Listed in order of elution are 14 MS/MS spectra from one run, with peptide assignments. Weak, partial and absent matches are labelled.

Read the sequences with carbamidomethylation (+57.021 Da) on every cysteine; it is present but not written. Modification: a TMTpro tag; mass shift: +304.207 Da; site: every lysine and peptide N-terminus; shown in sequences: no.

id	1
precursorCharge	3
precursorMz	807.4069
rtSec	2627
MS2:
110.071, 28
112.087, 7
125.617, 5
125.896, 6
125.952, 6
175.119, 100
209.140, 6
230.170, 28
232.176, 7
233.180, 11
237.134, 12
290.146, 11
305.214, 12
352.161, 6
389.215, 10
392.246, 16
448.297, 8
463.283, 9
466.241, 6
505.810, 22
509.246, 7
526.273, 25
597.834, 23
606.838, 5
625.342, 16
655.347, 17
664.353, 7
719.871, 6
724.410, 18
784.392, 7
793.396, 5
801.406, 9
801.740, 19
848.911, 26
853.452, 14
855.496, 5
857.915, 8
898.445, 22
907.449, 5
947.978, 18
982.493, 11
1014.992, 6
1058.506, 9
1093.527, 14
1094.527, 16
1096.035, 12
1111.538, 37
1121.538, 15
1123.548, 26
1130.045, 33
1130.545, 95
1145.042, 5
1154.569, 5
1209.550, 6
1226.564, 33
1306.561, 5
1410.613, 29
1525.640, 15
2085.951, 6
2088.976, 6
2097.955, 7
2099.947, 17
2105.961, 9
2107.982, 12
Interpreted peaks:
175.119 → y1
290.146 → y2
389.215 → y3
526.273 → y4
625.342 → y5
724.410 → y6
853.452 → y7
982.493 → y8
1111.538 → y9
1226.564 → y10
1410.613 → y12
1525.640 → y13
1014.992 → y15^2
392.246 → b1
463.283 → b2
448.297 → b3^2
505.810 → b4^2
597.834 → b6^2
655.347 → b7^2
719.871 → b8^2
784.392 → b9^2
848.911 → b10^2
898.445 → b11^2
947.978 → b12^2
1123.548 → b15^2
509.246 → y4-17
1093.527 → y9-18
801.406 → prec-18^3
801.740 → prec-17^3
209.140 → internal VH-28
237.134 → internal VH
352.161 → internal HVD
110.071 → H immonium
112.087 → R-17 immonium
305.214 → intact tag
1094.527 → y9-18 isotope
Leading candidate: SAKDS(-18.01)DDEEEVVHVDR
Confidence: 75%
Could also be: SAKDSD(-18.01)DEEEVVHVDR 15%
Protein: Syntaxin-1B (Stx1b, P61264)

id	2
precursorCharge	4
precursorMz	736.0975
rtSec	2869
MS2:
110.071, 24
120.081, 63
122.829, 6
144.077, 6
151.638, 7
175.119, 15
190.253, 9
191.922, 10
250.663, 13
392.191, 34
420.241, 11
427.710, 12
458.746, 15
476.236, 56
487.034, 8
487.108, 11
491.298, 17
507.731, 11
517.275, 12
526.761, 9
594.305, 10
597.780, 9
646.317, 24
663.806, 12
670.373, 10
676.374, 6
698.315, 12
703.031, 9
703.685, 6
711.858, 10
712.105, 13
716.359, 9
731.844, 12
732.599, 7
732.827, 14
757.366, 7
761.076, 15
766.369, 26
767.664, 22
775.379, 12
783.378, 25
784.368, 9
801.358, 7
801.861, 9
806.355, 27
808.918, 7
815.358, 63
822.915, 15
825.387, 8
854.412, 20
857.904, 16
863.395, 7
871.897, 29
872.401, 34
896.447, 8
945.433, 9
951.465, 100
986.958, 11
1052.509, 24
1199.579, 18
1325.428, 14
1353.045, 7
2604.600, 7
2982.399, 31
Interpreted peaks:
175.119 → y1
517.275 → y4
646.317 → y5
783.378 → y6
392.191 → y6^2
854.412 → y7
427.710 → y7^2
951.465 → y8
476.236 → y8^2
1052.509 → y9
526.761 → y9^2
1199.579 → y10
420.241 → b1
507.731 → b6^2
663.806 → b9^2
815.358 → b12^2
871.897 → b13^2
945.433 → b14^2
458.746 → b6-98^2
597.780 → b8-18^2
698.315 → b10-18^2
766.369 → b12-98^2
806.355 → b12-18^2
822.915 → b13-98^2
863.395 → b13-17^2
896.447 → b14-98^2
986.958 → b15-18^2
731.844 → prec-17^4
110.071 → H immonium
120.081 → F immonium
872.401 → b13^2 isotope
Leading candidate: N(+0.98)S(+79.97)SPRSPTNSSEIFTPAHEENVR
Confidence: 90%
Could also be: none in contention
Protein: Mapk-regulated corepressor-interacting protein 1 (Mcrip1, Q3UGS4)

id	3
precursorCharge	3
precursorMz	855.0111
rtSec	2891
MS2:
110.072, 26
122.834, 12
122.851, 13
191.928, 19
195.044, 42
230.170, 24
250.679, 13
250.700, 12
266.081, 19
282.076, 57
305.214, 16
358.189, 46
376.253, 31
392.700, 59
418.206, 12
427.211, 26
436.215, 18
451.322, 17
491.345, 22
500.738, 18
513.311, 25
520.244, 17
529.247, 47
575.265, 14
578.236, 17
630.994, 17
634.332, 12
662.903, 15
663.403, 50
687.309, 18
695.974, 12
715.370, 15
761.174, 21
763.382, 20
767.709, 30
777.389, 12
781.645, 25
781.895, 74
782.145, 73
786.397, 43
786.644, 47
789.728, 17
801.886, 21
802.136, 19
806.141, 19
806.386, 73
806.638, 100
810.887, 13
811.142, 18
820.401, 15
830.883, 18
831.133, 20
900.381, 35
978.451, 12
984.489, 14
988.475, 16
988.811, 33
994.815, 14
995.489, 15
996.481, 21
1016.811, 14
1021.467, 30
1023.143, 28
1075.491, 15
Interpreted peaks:
266.081 → y2
376.253 → b1
513.311 → b2
715.370 → b4
358.189 → b4^2
578.236 → b8^2
392.700 → b5-98^2
436.215 → b6-98^2
500.738 → b7-98^2
529.247 → b8-98^2
687.309 → b11-98^2
110.072 → H immonium
305.214 → intact tag
Leading candidate: AHSDS(+79.97)SEGMGQVNHTM(+15.99)EVSC
Confidence: 70%
Could also be: AHSDS(+79.97)SEGM(+15.99)GQVNHTMEVSC 15%; AHSDSS(+79.97)EGMGQVNHTM(+15.99)EVSC 5%
Protein: Protein NDRG4 (Ndrg4, Q8BTG7)

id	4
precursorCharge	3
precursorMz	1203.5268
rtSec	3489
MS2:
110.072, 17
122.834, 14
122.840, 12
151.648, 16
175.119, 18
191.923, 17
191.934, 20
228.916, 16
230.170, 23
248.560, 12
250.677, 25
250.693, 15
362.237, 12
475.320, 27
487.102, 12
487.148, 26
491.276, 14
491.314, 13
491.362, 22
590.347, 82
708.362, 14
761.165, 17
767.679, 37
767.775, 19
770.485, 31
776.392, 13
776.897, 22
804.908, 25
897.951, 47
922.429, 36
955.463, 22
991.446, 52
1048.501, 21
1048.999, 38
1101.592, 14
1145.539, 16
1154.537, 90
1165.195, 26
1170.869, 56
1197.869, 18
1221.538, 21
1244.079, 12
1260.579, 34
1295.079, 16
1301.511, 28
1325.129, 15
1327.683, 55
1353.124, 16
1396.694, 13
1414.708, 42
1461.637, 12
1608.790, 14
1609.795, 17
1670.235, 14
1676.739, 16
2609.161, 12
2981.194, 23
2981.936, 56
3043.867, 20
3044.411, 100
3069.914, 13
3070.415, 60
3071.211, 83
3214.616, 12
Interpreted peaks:
175.119 → y1
770.485 → y3
1101.592 → y6
1327.683 → y8
1414.708 → y9
776.392 → y10^2
1608.790 → y11
804.908 → y11^2
897.951 → y13^2
955.463 → y14^2
1048.501 → y16^2
1154.537 → y18^2
1260.579 → y20^2
362.237 → b1
475.320 → b2
590.347 → b3
922.429 → b6
1301.511 → b9
1396.694 → y9-18
1145.539 → y18-18^2
1295.079 → y21-98^2
991.446 → b7-98
1170.869 → prec-98^3
110.072 → H immonium
776.897 → y10^2 isotope
1048.999 → y16^2 isotope
1609.795 → y11 isotope
Leading candidate: GLN(+0.98)GCDS(+79.97)PDPDADDSVGHSPESEDKYR
Confidence: 90%
Could also be: none in contention
Protein: Myocyte-specific enhancer factor 2C (Mef2c, Q8CFN5)

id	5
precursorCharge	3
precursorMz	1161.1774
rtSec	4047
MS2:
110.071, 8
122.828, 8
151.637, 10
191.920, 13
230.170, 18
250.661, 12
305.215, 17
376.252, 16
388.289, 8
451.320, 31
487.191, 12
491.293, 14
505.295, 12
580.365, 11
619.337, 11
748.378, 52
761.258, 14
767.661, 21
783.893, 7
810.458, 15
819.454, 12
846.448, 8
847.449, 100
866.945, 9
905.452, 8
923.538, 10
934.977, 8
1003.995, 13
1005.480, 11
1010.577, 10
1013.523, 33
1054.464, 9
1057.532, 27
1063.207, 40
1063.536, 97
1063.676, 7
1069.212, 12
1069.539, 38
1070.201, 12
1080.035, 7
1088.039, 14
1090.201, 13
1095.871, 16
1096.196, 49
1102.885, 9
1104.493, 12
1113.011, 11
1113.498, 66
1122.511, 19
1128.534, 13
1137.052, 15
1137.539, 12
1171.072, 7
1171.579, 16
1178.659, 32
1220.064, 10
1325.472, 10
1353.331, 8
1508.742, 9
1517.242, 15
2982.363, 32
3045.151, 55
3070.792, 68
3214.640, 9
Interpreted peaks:
451.320 → y1
580.365 → y2
810.458 → y4
923.538 → y5
1010.577 → y6
1178.659 → y8
934.977 → y14^2
376.252 → b1
505.295 → b2
619.337 → b3
748.378 → b4
847.449 → b5
1013.523 → b7-98
819.454 → a5
110.071 → H immonium
305.215 → intact tag
Leading candidate: AENEVPS(+79.97)PAS(+79.97)S(+79.97)HHSSNQPASLTEEK
Confidence: 55%
Could also be: AENEVPS(+79.97)PASS(+79.97)HHS(+79.97)SNQPASLTEEK 10%; AENEVPS(+79.97)PAS(+79.97)SHHS(+79.97)SNQPASLTEEK 5%; AENEVPS(+79.97)PASSHHS(+79.97)S(+79.97)NQPASLTEEK 5%

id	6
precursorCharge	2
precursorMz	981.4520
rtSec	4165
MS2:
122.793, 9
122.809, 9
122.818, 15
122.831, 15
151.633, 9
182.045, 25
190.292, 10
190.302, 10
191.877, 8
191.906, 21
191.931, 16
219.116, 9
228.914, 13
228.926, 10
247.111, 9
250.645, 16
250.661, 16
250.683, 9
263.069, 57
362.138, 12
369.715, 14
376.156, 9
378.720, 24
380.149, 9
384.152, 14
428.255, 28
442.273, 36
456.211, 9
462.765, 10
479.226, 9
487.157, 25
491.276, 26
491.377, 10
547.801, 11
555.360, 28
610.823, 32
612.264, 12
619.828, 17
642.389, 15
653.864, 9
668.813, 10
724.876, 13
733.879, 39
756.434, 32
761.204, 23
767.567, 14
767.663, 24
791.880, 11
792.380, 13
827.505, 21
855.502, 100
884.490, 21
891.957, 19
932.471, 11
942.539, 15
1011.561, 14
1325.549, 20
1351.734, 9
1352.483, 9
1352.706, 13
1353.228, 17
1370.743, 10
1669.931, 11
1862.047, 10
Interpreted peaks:
380.149 → y3
442.273 → b1
555.360 → b2
642.389 → b3
756.434 → b4
855.502 → b5
942.539 → b6
791.880 → b12^2
362.138 → y3-18
1011.561 → b7-98
668.813 → b10-18^2
827.505 → a5
932.471 → prec-98^2
376.156 → internal IDM(+15.99)
792.380 → b12^2 isotope
Leading candidate: HLSNVSS(+79.97)TGSIDM(+15.99)VD
Confidence: 40%
Could also be: HLSNVSSTGS(+79.97)IDM(+15.99)VD 30%; HLSNVS(+79.97)STGSIDM(+15.99)VD 15%; HLSNVSST(+79.97)GSIDM(+15.99)VD 10%
Protein: Microtubule-associated protein tau (Mapt, P10637)

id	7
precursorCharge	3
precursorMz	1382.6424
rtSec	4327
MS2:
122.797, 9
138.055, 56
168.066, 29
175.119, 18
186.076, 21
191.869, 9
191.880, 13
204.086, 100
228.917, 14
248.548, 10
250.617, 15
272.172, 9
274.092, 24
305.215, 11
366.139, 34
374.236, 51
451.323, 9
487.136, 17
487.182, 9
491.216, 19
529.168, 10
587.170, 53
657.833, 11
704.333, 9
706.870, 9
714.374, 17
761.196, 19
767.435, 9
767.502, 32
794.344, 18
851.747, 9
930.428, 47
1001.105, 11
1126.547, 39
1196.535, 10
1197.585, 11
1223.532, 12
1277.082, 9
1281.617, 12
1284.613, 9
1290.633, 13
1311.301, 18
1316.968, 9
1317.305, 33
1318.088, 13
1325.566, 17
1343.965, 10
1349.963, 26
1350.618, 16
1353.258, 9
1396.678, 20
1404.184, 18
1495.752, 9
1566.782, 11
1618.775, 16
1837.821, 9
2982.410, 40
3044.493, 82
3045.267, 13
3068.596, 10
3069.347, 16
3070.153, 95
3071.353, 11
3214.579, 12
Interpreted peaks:
175.119 → y1
704.333 → y8
930.428 → y10
1126.547 → y12
1197.585 → y13
1396.678 → y15
1495.752 → y16
1566.782 → y17
1290.633 → y26^2
1325.566 → b22^2
1281.617 → y26-18^2
305.215 → intact tag
Leading candidate: S(+79.97)PSSS(+79.97)PSSSAPEPQHSEHNLAAVAQAPVPEATGGAGDR selected as M+1
Confidence: 30%
Could also be: S(+79.97)PSS(+79.97)SPSSSAPEPQHSEHNLAAVAQAPVPEATGGAGDR selected as M+1 5%; S(+79.97)PSSSPSSS(+79.97)APEPQHSEHNLAAVAQAPVPEATGGAGDR selected as M+1 5%; S(+79.97)PSSSPS(+79.97)SSAPEPQHSEHNLAAVAQAPVPEATGGAGDR selected as M+1 5%

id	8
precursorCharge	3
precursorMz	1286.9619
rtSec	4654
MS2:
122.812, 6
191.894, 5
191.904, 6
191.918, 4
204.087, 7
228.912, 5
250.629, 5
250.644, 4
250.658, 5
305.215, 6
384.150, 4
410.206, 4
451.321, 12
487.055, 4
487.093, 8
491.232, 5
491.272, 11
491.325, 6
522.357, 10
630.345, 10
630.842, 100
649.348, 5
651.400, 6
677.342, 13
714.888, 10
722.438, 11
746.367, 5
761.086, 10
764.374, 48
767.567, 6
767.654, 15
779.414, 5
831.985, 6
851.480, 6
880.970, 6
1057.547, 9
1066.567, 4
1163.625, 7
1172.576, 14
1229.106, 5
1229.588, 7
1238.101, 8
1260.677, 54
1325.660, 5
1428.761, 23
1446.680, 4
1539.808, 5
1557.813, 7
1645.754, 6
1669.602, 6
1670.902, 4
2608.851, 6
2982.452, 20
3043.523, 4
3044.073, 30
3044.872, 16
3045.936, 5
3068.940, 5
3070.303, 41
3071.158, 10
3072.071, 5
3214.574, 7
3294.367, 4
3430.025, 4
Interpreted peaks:
451.321 → y1
522.357 → y2
651.400 → y3
722.438 → y4
851.480 → y5
1066.567 → y7
1163.625 → y8
1260.677 → y9
630.842 → y9^2
1428.761 → y11
714.888 → y11^2
1557.813 → y12
779.414 → y12^2
1670.902 → y13
677.342 → b4
764.374 → b5
1057.547 → b8
1172.576 → b9
1229.588 → b10
1645.754 → b14
1539.808 → y12-18
746.367 → b5-18
649.348 → a4
410.206 → internal PPSQ
305.215 → intact tag
Leading candidate: GEGESPPVN(+0.98)GTDEAAGATGDAIEPAPPSQEAEAK
Confidence: 99%
Could also be: none in contention
Protein: MARCKS-related protein (Marcksl1, P28667)

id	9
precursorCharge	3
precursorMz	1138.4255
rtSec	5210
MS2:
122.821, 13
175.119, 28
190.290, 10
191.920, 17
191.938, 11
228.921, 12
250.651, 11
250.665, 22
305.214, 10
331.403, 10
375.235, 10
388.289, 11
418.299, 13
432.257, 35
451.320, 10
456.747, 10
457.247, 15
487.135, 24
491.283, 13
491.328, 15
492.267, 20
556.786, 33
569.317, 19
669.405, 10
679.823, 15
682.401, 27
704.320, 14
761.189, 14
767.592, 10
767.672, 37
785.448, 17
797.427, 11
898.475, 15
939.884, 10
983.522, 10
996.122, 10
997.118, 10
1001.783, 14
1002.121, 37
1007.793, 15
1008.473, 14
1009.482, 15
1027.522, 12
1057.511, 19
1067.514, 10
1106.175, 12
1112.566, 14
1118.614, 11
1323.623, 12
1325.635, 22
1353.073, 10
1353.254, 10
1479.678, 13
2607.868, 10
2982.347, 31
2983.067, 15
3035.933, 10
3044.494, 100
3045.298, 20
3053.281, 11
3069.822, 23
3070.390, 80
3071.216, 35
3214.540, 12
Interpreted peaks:
175.119 → y1
375.235 → y3
432.257 → y4
569.317 → y5
682.401 → y6
797.427 → y7
898.475 → y8
1027.522 → y9
418.299 → b1
669.405 → b3
456.747 → b5^2
983.522 → b6
492.267 → b6^2
1112.566 → b7
556.786 → b7^2
679.823 → b9^2
305.214 → intact tag
Leading candidate: LHNENAEMDS(+79.97)DS(+79.97)S(+79.97)S(+79.97)SGTETDLHGSLR
Confidence: 10%
Could also be: LHNENAEMDS(+79.97)DS(+79.97)S(+79.97)SS(+79.97)GTETDLHGSLR 10%; LHNENAEMDS(+79.97)DS(+79.97)SS(+79.97)S(+79.97)GTETDLHGSLR 5%; LHNENAEMDS(+79.97)DSS(+79.97)S(+79.97)S(+79.97)GTETDLHGSLR 5%

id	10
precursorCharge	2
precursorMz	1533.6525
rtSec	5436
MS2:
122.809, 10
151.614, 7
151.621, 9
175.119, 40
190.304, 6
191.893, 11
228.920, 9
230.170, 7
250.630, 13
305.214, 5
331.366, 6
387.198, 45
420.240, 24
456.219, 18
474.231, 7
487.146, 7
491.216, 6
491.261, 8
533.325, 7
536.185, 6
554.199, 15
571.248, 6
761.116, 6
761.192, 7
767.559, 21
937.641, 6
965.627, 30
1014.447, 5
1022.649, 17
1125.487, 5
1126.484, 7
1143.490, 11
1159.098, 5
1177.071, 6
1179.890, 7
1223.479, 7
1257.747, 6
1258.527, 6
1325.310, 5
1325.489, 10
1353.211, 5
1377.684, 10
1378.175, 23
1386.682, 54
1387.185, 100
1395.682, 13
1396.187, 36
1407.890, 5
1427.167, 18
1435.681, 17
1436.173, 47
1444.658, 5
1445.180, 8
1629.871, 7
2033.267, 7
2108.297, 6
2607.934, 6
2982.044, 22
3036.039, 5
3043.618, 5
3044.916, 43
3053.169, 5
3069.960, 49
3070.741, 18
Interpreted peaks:
175.119 → y1
387.198 → y3
554.199 → y4
420.240 → b1
533.325 → b2
965.627 → b3
1022.649 → b4
456.219 → y4-98
536.185 → y4-18
571.248 → y5-98
1014.447 → y10-98
1143.490 → y11-98
1258.527 → y12-98
1435.681 → b7-18
305.214 → intact tag
Leading candidate: DLKGPS(+79.97)S(+79.97)QEDESGGLEDS(+79.97)PDR
Confidence: 95%
Could also be: none in contention
Protein: Band 4.1-like protein 1 (Epb41l1, Q9Z2H5)

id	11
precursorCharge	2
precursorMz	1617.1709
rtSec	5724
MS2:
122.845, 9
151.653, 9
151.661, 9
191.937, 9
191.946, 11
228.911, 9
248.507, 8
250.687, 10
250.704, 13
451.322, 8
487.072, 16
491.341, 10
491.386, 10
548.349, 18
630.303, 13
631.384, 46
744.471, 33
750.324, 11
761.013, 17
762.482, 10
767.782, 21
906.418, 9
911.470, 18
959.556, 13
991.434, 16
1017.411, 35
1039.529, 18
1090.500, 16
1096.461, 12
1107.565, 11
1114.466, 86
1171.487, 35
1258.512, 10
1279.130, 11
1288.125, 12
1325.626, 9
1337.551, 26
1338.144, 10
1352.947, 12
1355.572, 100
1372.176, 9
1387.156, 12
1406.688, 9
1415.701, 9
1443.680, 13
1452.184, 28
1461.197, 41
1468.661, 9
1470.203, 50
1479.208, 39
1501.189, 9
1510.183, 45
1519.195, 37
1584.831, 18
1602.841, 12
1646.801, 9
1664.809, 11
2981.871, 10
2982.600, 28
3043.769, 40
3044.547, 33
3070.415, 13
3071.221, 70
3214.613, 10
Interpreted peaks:
1017.411 → y9
1114.466 → y10
1171.487 → y11
1258.512 → y12
1355.572 → y13
1468.661 → y14
548.349 → b2
1096.461 → y10-18
1337.551 → y13-18
631.384 → b3-98
744.471 → b4-98
911.470 → b5-98
991.434 → b5-18
1039.529 → b6-98
Leading candidate: SRT(+79.97)LS(+79.97)QSSESGT(+79.97)LPSGPPGHTMEVSC
Confidence: 15%
Could also be: SRT(+79.97)LSQSSES(+79.97)GT(+79.97)LPSGPPGHTMEVSC 10%; SRT(+79.97)LSQSS(+79.97)ESGT(+79.97)LPSGPPGHTMEVSC 10%; SRT(+79.97)LS(+79.97)QSS(+79.97)ESGTLPSGPPGHTMEVSC 5%

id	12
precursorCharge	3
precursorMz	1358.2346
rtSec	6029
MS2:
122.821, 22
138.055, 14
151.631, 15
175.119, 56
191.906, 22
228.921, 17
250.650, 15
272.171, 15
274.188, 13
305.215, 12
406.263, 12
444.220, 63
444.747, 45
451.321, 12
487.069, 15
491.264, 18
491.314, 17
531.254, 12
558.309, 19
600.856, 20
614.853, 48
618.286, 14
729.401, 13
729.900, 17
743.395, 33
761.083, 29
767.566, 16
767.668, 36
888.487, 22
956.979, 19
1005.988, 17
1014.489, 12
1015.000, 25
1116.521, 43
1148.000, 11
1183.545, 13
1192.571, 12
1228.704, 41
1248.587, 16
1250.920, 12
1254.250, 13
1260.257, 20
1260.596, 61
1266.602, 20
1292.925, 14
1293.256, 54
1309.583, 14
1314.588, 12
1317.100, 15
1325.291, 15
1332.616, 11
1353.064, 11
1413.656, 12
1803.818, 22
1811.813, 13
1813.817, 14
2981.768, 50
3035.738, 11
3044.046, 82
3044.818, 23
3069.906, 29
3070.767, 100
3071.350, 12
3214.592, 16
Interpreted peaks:
175.119 → y1
444.220 → y4
531.254 → y5
618.286 → y6
1116.521 → y12
888.487 → b6
444.747 → b6^2
558.309 → b9^2
1228.704 → b10
614.853 → b10^2
743.395 → b12^2
956.979 → b17^2
1014.489 → b18^2
1314.588 → y14-98
1413.656 → y15-98
1005.988 → b18-17^2
305.215 → intact tag
Leading candidate: SAGRPDAVGLPCPGGSEDT(+79.97)AS(+79.97)DVS(+79.97)EPSGSAVSSPGDR
Confidence: 75%
Could also be: none in contention

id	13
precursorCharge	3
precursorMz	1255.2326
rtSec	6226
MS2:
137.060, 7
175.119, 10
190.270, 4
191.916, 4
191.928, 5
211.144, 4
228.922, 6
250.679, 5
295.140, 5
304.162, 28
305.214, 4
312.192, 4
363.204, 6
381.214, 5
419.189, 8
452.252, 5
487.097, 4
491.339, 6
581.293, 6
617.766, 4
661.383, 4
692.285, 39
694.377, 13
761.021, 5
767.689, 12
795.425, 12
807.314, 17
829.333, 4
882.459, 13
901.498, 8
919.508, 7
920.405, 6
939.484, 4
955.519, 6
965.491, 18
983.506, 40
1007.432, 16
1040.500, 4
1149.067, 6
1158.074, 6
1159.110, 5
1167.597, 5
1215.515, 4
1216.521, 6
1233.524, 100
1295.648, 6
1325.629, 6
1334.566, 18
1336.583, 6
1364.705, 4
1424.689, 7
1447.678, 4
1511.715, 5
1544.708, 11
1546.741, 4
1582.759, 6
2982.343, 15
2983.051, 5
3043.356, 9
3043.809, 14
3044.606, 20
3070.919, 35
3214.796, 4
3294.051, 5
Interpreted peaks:
175.119 → y1
304.162 → y2
419.189 → y3
692.285 → y6
807.314 → y7
920.405 → y8
1007.432 → y9
1233.524 → y11
1334.566 → y12
1544.708 → y14
452.252 → b1
581.293 → b2
694.377 → b3
795.425 → b4
882.459 → b5
983.506 → b6
1167.597 → b8
1295.648 → b9
1424.689 → b10
1511.715 → b11
1582.759 → b12
1215.515 → y11-18
919.508 → b6-64
965.491 → b6-18
211.144 → internal PL
312.192 → internal PLT
305.214 → intact tag
1216.521 → y11-18 isotope
Leading candidate: M(+15.99)ELTSTPSQESAGGDLQS(+79.97)PLTPESIN(+0.98)GTDDER
Confidence: 90%
Could also be: none in contention
Protein: Homer protein homolog 1 (Homer1, Q9Z2Y3)

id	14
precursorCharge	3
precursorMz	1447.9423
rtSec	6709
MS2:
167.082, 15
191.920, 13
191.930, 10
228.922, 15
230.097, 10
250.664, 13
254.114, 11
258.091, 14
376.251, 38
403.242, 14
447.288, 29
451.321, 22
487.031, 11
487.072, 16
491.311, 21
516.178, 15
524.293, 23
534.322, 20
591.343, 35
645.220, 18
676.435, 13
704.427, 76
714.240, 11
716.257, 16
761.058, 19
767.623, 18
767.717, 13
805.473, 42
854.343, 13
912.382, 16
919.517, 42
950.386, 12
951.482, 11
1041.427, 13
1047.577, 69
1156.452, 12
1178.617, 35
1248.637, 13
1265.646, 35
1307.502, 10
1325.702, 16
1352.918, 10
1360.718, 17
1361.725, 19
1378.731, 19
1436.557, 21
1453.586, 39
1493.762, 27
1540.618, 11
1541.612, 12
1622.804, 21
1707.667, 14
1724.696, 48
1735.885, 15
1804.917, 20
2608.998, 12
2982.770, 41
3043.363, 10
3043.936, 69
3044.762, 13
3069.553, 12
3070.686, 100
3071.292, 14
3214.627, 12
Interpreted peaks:
912.382 → y8
1041.427 → y9
1156.452 → y10
1453.586 → y13
1540.618 → y14
1724.696 → y16
376.251 → b1
447.288 → b2
534.322 → b3
591.343 → b4
704.427 → b5
805.473 → b6
919.517 → b7
1047.577 → b8
1178.617 → b9
1265.646 → b10
1378.731 → b11
1493.762 → b12
1622.804 → b13
1735.885 → b14
1436.557 → y13-17
1707.667 → y16-17
854.343 → y16-17^2
1360.718 → b11-18
1804.917 → b15-98
676.435 → a5
230.097 → internal PC-28
258.091 → internal PC
516.178 → internal PCEE
645.220 → internal PCEEE
716.257 → internal PCEEEA
1361.725 → b11-18 isotope
1541.612 → y14 isotope
Leading candidate: AASGITNQMSIDELS(+79.97)PCEEEAPSSPAEDEHNQN(+0.98)GNLD
Confidence: 65%
Could also be: AASGITNQMSIDELS(+79.97)PCEEEAPSSPAEDEHN(+0.98)QNGNLD 15%; AASGITNQMSIDELS(+79.97)PCEEEAPSSPAEDEHNQNGN(+0.98)LD 10%
Protein: Dual specificity calcium/calmodulin-dependent 3',5'-cyclic nucleotide phosphodiesterase 1B (Pde1b, Q01065)

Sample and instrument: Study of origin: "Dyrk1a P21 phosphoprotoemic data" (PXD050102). The biological source of the sample is Mus musculus. Recorded for this sample: material: whole brain; time: postnatal day 21; extract: phosphopeptide immunoaffinity enrichment. Digested with trypsin. For these measurements the instrument was Orbitrap Fusion and fragmentation was done by HCD.